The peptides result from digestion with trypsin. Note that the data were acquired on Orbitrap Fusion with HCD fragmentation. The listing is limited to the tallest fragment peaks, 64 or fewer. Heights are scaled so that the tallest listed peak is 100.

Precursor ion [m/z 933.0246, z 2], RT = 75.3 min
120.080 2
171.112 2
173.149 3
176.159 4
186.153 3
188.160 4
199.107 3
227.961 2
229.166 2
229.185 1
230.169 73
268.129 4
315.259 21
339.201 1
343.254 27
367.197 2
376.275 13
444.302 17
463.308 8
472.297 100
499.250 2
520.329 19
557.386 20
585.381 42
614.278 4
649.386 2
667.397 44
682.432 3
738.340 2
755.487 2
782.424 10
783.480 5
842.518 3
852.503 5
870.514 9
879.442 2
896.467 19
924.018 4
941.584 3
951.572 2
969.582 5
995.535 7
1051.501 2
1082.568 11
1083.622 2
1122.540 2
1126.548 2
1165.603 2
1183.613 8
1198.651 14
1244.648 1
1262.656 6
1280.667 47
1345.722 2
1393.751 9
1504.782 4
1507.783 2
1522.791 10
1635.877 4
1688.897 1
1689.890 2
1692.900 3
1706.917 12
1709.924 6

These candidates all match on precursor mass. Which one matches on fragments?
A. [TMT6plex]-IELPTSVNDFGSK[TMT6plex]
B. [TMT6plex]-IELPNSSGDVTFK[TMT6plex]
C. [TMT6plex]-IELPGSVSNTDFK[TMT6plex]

Option A, [TMT6plex]-IELPTSVNDFGSK[TMT6plex]. Match counts for b and y ions: 22 for A, 9 for B and 9 for C.

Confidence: 0.99
Labelled peaks: 376.275 y1 | 463.308 y2 | 520.329 y3 | 667.397 y4 | 782.424 y5 | 896.467 y6 | 995.535 y7 | 1082.568 y8 | 1183.613 y9 | 1280.667 y10 | 1393.751 y11 | 1522.791 y12 | 343.254 b1 | 472.297 b2 | 585.381 b3 | 682.432 b4 | 783.480 b5 | 870.514 b6 | 969.582 b7 | 1083.622 b8 | 1198.651 b9 | 1345.722 b10 | 649.386 y4-H2O | 879.442 y6-NH3 | 1165.603 y9-H2O | 1262.656 y10-H2O | 1504.782 y12-H2O | 852.503 b6-H2O | 951.572 b7-H2O | 315.259 a1 | 444.302 a2 | 557.386 a3 | 755.487 a5 | 842.518 a6 | 941.584 a7 | 924.018 precursor-H2O++ | 171.112 int(PT-CO) | 199.107 int(PT) | 499.250 int(PTSVN) | 614.278 int(PTSVND) | 120.080 immonium F | 230.169 intact tag